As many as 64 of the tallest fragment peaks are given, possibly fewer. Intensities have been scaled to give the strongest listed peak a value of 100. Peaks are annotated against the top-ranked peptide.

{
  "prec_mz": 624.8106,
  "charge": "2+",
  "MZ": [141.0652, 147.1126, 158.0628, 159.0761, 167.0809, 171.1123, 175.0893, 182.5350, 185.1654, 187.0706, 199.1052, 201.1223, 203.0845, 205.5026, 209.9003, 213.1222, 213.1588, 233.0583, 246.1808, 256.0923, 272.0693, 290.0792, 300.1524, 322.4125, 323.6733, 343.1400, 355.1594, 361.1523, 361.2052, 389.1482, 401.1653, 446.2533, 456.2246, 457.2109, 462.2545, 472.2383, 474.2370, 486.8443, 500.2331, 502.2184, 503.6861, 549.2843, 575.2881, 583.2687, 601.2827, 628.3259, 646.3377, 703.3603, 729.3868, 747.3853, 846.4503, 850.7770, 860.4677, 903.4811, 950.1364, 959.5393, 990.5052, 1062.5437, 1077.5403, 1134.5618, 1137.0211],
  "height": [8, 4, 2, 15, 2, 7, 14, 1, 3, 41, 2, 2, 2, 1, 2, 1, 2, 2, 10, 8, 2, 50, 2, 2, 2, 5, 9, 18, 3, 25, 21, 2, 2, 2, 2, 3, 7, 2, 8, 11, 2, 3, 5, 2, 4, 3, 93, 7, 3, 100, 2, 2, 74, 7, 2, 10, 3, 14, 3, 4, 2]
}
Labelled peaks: y1 = 147.1126; y2 = 246.1808; y3 = 361.2052; y4 = 462.2545; y5 = 549.2843; y6 = 646.3377; y6++ = 323.6733; y7 = 747.3853; y8 = 860.4677; y9 = 959.5393; y10 = 1062.5437; b2 = 187.0706; b3 = 290.0792; b4 = 389.1482; y6-H2O = 628.3259; b3-H2O = 272.0693; a2 = 159.0761; a4 = 361.1523; internal TP-CO = 171.1123; internal CV-CO = 175.0893; internal VI-CO = 185.1654; internal TP = 199.1052; internal CV = 203.0845; internal VI = 213.1588; internal EC = 233.0583; internal PSTD = 401.1653; internal PSTDV = 500.2331
Top candidate: GECVITPSTDVK, almost certain
Modifications: none
Calculated mass: 1247.6068 Da
Error: -0.1 ppm
Bond coverage: 10 of 11
From protein: Serine/threonine-protein kinase/endoribonuclease IRE1 (ERN1, O75460)
Position in protein: 330-341
Neutral mass: 1247.607 Da
Order taken from the database: G1-E2

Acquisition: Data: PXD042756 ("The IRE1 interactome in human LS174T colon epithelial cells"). The origin of the sample is Homo sapiens. Conditions of this sample: strain: LS174T; material: colon epithelial cell line. Cleavage enzyme: trypsin. Instrument: Q Exactive. Fragment peaks have been charge-reduced to 1+ wherever their charge could be determined.